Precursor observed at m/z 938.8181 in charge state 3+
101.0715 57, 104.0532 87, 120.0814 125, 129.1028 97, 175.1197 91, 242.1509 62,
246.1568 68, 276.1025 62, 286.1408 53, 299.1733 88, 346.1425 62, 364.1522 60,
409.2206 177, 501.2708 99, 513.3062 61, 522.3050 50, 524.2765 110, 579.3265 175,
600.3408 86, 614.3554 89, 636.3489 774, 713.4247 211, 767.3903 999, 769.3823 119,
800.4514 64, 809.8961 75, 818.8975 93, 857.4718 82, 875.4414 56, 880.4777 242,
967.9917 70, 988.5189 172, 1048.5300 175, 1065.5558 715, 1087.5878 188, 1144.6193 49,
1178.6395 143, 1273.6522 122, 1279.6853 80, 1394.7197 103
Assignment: LSKGDLVSGMVGEFDTLQGIMGGIYAR - 99%
Formula: C123H200N32O39S2; Monoisotopic mass: 2813.4092 Da; Intensity explained: 92%; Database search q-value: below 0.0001; Protein match: Glycine--tRNA ligase beta subunit (glyS, Q72AU3); Order taken from the database: L1-D5, Q18-G19
Peak identities: 767.39: y7+; 636.35: y6+; 1065.56: y10+; 880.48: y8+; 713.42: b7+; 1087.59: b11+; 409.22: y3+; 579.33: y5+; 1048.53: y10-NH3+; 988.52: b10+; 1178.64: y11+; 120.08: Imm-F; 1273.65: b13+; 1394.72: y13+; 501.27: b5+; 818.90: b16++; 175.12: y1+; 614.36: b6+; 299.17: LQG internal; 104.05: Imm-M; 857.47: b9+; 1279.69: y12+; 809.90: b16-H2O++; 967.99: b19++; 246.16: y2+; 800.45: b8+; 276.10: SGM internal; 242.15: LQ internal; 346.14: FDT-H2O internal; 364.15: FDT internal; 101.07: Imm-Q; 875.44: b17++; 286.14: GDL internal; 522.31: y4+; 1144.62: b12+

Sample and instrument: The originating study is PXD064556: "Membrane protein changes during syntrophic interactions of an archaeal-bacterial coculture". The study's record names Nitratidesulfovibrio vulgaris str. Hildenborough and Methanococcus maripaludis S2. Recorded for this sample: material: whole cells; medium: CCMA medium, anaerobic, 37 °C; time: stationary phase. Proteins were cut into peptides with trypsin. MS2 spectra: HCD, acquired on Orbitrap Exploris 480.